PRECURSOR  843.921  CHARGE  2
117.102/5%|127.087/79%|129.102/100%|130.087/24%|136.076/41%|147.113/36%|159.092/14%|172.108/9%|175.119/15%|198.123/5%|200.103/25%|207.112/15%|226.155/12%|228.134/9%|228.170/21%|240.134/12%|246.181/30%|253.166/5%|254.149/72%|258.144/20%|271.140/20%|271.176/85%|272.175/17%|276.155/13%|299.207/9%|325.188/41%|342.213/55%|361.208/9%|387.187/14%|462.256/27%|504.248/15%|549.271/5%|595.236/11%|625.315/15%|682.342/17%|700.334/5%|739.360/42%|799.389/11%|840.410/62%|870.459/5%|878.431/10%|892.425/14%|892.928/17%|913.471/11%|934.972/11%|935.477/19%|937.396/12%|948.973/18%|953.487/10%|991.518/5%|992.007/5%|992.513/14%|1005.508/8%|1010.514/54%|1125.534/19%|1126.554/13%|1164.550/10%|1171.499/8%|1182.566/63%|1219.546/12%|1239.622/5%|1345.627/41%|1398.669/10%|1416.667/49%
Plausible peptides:
* VK[+43.0058]AYGDGLTGGYTDVK (probable, 85%)
* [+43.0058]-VKAYGDGLTGGYTDVK (outside chance, 5%)
Modifications: carbamylation on K2 | Chemical formula: C74H115N19O26 | Source protein: Uncharacterized protein (DPMN_118122, A0A9D4JN80) | Location: 2587-2602 | Taxon: Dreissena polymorpha | Residues the ladder does not order: V1-K2
Explained peaks, assuming the first: 147.11 -> y1, 246.18 -> y2, 361.21 -> y3, 462.26 -> y4, 625.32 -> y5, 682.34 -> y6, 739.36 -> y7, 840.41 -> y8, 953.49 -> y9, 1010.51 -> y10, 1125.53 -> y11, 1182.57 -> y12, 1345.63 -> y13, 1416.67 -> y14, 271.18 -> b2, 342.21 -> b3, 1005.51 -> b10, 129.10 -> y1-H2O, 130.09 -> y1-NH3, 228.17 -> y2-H2O, 935.48 -> y9-H2O, 992.51 -> y10-H2O, 1164.55 -> y12-H2O, 1398.67 -> y14-H2O, 253.17 -> b2-H2O, 254.15 -> b2-NH3, 325.19 -> b3-NH3, 387.19 -> int. DGLT, 136.08 -> Y immonium

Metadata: The sample material stems from Dreissena polymorpha. Digestion: trypsin. Acquired on Q Exactive HF.